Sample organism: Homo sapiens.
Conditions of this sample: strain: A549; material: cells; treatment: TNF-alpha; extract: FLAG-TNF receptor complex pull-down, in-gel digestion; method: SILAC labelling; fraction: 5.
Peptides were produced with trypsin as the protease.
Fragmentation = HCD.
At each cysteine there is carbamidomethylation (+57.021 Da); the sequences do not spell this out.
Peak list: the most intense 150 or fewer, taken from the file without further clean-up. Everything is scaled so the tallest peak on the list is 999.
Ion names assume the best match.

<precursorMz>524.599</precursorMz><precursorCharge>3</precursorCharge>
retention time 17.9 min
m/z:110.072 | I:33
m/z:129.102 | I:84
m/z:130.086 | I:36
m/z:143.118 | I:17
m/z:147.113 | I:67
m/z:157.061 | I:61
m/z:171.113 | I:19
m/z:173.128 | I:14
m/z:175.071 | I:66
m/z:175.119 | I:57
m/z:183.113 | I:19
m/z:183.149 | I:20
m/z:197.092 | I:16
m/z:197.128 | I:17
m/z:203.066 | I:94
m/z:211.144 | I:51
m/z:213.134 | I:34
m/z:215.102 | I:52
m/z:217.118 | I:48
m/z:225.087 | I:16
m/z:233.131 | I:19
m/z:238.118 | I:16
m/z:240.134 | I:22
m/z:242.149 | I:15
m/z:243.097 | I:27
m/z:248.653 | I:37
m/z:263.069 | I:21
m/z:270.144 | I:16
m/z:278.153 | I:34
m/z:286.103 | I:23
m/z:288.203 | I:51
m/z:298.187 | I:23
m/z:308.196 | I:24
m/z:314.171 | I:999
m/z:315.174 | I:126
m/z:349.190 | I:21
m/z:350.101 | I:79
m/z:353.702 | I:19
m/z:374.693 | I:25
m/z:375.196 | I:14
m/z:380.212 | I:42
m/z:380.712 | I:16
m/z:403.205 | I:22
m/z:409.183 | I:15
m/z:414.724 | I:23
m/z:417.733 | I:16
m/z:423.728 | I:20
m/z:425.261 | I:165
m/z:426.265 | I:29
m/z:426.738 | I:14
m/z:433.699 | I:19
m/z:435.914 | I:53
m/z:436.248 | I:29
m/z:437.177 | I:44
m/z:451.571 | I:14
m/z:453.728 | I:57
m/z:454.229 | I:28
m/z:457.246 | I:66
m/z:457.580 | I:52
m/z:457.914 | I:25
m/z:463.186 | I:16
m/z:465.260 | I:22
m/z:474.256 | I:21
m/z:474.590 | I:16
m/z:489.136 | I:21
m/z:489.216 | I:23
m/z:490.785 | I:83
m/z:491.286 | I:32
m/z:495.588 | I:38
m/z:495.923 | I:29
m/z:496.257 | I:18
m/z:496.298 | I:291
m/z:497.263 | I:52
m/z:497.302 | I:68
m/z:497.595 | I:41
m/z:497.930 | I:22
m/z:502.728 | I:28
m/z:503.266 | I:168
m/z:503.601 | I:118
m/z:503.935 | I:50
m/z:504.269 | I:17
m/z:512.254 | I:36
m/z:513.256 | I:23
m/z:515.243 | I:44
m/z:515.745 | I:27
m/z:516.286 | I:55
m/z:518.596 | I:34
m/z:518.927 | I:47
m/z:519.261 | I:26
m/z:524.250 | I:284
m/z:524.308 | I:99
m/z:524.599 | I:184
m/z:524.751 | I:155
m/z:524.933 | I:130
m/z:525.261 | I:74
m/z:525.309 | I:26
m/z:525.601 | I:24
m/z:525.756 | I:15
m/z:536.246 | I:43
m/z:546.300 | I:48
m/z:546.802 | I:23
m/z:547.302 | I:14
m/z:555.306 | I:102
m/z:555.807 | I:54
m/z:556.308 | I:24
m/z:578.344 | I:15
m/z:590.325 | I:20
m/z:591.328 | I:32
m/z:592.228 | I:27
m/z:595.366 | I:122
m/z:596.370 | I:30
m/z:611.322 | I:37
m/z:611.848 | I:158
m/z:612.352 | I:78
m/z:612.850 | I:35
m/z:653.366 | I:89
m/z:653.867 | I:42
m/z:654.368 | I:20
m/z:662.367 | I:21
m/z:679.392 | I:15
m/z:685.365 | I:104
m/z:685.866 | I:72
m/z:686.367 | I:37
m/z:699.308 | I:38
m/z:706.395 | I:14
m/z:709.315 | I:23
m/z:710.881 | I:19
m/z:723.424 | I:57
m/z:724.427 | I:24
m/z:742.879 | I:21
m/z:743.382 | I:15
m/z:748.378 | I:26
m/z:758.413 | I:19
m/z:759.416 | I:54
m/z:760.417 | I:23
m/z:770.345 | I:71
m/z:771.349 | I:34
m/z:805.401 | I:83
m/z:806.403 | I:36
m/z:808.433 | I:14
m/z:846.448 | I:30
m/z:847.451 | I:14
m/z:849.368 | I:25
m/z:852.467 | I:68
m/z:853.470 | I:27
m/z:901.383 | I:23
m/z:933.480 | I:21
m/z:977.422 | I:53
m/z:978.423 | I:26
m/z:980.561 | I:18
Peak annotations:
110.072 Imm-H
175.071 a2+
175.119 y1+
203.066 b2+
213.134 y3++
248.653 y4++
286.103 b3-CH4SO+
288.203 y2+
298.187 y5++
350.101 b3+
353.702 y6-NH3++
417.733 y7-H2O++
425.261 y3+
426.265 y3+ 13C
426.738 y7++
457.246 y11+++
457.580 y11+++ 13C
457.914 y11+++ 13C2
463.186 b4+
489.216 b8++
490.785 y8++
491.286 y8++ 13C
495.588 y12+++
495.923 y12+++ 13C
496.257 y12+++ 13C2
496.298 y4+
497.302 y4+ 13C
503.266 p-CH4SO+++
503.601 p-CH4SO+++ 13C
503.935 p-CH4SO+++ 13C2
504.269 p-CH4SO+++ 13C3
515.243 int. EKEQ
518.596 p-H2O+++
518.927 p-NH3+++
519.261 p-NH3+++ 13C
524.599 p+++
524.933 p+++ 13C
546.300 y9-H2O++
546.802 y9-H2O++ 13C
547.302 y9-H2O++ 13C2
555.306 y9++
555.807 y9++ 13C
556.308 y9++ 13C2
578.344 y5-NH3+
592.228 b5+
595.366 y5+
596.370 y5+ 13C
611.848 y10++
612.352 y10++ 13C
612.850 y10++ 13C2
653.366 y11-CH4SO++
653.867 y11-CH4SO++ 13C
654.368 y11-CH4SO++ 13C2
685.365 y11++
685.866 y11++ 13C
686.367 y11++ 13C2
706.395 y6-NH3+
710.881 y12-CH4SO++
723.424 y6+
724.427 y6+ 13C
742.879 y12++
743.382 y12++ 13C
849.368 b7+
852.467 y7+
853.470 y7+ 13C
977.422 b8+
978.423 b8+ 13C
980.561 y8+
Match: SDM[Oxidation]LEKEQVAHIR
Confidence in the match: 0.99
Not ruled out: none
Formula: C65H110N20O23S
Monoisotopic mass: 1570.7773 Da
Intensity explained: 48%
Bond coverage: 12 of 12
Taxon: Homo sapiens